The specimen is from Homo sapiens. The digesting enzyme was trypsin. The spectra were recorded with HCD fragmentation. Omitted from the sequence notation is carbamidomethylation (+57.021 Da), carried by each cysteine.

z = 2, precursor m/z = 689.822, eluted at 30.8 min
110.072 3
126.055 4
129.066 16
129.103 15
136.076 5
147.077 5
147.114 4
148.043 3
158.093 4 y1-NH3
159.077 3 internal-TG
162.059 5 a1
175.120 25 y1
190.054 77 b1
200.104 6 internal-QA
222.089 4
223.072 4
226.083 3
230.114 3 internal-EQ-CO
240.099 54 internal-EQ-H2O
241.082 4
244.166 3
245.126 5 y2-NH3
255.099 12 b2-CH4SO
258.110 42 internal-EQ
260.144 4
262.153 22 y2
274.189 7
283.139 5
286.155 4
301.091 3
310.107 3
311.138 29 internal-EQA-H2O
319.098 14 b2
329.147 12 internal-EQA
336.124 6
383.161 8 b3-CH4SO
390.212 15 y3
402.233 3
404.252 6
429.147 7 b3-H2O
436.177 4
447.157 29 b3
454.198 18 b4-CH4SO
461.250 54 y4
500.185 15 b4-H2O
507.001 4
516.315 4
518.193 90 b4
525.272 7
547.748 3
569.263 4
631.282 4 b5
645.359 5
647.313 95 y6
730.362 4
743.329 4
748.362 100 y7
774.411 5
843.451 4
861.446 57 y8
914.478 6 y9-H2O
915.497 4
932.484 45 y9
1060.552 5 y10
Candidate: (ac)-M(ox)EQALTGEAQSR, almost certain
Backbone bonds with an ion: 10 of 11
Source protein: Testis-specific H1 histone (H1-7, Q75WM6)
Location: 1-12
Precursor neutral mass: 1377.629 Da
Order taken from the database: G7-E8